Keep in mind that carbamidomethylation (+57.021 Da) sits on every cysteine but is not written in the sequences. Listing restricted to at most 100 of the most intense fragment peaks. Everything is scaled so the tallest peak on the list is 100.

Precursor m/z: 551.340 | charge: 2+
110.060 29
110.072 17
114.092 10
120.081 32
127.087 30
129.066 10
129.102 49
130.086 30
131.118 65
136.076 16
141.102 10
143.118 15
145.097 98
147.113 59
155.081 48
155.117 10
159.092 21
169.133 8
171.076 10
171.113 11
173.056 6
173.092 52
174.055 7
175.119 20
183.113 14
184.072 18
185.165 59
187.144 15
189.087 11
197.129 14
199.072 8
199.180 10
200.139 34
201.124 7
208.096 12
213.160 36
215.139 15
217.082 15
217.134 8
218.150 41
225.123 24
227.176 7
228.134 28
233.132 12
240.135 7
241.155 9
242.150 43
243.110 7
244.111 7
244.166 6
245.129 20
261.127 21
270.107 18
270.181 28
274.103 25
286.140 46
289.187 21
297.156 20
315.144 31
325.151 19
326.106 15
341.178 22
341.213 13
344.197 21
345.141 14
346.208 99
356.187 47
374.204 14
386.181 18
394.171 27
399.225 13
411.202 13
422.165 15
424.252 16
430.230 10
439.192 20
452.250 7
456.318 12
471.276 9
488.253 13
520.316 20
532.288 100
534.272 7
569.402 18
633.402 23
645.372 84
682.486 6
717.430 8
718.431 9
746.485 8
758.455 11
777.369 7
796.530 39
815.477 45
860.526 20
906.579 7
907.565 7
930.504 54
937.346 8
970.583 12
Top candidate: LQNILM(ox)LLK
Probability: 0.90
Lower-ranked matches: n/a
Formula: C50H92N12O13S; Bonds covered: 5 of 8; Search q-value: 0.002; Observed mass: 1100.665 Da; Order taken from the database: L1-Q2, M6-L8
Peaks accounted for: 147.113 = y1; 129.102 = y1-18; 242.150 = b2; 796.530 = y7-64; 130.086 = y1-17; 225.123 = b2-17; 633.402 = y5; 860.526 = y7; 520.316 = y4; 569.402 = y5-64; 456.318 = y4-64; 746.485 = y6; 452.250 = b4-17; 682.486 = y6-64

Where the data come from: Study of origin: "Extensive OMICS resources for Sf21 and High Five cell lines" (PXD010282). The study's record names Spodoptera frugiperda and Trichoplusia ni. Conditions of this sample: strain: Sf21; material: cells; extract: tryptic peptides, high pH reversed-phase prefractionated; method: MaxQuant Andromeda peak list, HCD FTMS. Enzyme: trypsin. Charge deconvolution was applied to those fragments whose charge was readable.